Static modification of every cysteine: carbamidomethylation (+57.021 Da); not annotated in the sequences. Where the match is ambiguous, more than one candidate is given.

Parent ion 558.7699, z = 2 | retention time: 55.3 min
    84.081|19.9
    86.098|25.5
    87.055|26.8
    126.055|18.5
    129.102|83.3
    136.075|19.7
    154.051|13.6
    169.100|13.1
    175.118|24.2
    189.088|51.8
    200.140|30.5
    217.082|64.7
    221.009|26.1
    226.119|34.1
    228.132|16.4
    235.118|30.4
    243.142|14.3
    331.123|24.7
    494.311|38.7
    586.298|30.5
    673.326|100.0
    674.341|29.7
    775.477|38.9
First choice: SENISFYTR
Probability: 99%
Modifications: none
Calculated mass: 1115.5247 Da
Precursor error: +0.5 ppm
Cleavages seen: 5 of 8
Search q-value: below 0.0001
From protein: Beta sliding clamp (dnaN, O06672)
Protein's organism: Streptococcus pneumoniae
Observed mass: 1115.525 Da
Peak assignments: immonium L/I = 86.098; immonium N = 87.055; immonium Y = 136.075; y1 = 175.118; a2 = 189.088; NI-CO internal = 200.140; b2 = 217.082; NI internal = 228.132; b3 = 331.123; y4 = 586.298; y5 = 673.326

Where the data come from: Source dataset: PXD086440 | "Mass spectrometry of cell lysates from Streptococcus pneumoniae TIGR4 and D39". The study covers Streptococcus pneumoniae TIGR4 and Streptococcus pneumoniae D39. The digesting enzyme was trypsin. Tandem mass spectra were obtained on Q Exactive HF.